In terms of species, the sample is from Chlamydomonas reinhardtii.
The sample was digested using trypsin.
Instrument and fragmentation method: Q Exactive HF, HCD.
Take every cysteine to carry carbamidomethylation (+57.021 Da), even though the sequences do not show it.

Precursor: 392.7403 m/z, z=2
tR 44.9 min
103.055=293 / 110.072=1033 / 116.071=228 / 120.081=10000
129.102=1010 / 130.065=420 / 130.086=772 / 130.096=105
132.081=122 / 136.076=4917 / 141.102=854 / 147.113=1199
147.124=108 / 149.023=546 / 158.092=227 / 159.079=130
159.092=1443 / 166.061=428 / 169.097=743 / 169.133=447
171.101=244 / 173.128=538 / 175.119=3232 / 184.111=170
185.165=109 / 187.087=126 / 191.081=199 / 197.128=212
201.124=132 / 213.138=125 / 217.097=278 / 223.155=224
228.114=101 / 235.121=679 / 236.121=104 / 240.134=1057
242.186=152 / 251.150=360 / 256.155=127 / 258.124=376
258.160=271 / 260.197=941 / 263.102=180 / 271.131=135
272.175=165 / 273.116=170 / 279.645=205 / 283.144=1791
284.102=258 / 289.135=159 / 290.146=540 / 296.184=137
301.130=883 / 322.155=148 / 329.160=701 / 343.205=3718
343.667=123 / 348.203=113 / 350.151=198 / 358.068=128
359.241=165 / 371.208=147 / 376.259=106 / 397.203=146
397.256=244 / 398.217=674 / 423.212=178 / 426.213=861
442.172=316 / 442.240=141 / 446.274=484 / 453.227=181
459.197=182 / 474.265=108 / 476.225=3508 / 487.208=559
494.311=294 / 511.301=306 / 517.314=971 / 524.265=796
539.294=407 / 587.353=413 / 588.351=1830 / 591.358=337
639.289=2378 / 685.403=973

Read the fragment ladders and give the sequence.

The precursor's neutral mass is 783.466 Da, given m/z 392.7403 and charge 2+.

y series, C-terminal end first, starting from the mass of water plus a proton (19.018):
y1 147.113: +128.095 = K
y2 260.197: +113.084 = L/I
y3 446.274: +186.077 = W
y4 517.314: +71.040 = A
y5 588.351: +71.037 = A
y6 685.403: +97.052 = P
Last y -> MH+ (whole peptide): 99.07 = V

The matched peptide is VPAAWLK, calculated mass 783.464 Da. Caveat: nothing in these steps tells L from I.

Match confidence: firm, 99%
Fragment ions:
343.205: y6^2+
588.351: y5
159.092: W immonium
147.113: y1
240.134: internal PAA
129.102: y1-H2O
685.403: y6
517.314: y4
260.197: y2
426.213: internal PAAW
130.086: y1-NH3
329.160: internal AAW
446.274: y3
169.133: a2
539.294: internal PAAWL
197.128: b2
242.186: y2-H2O
371.208: internal AWL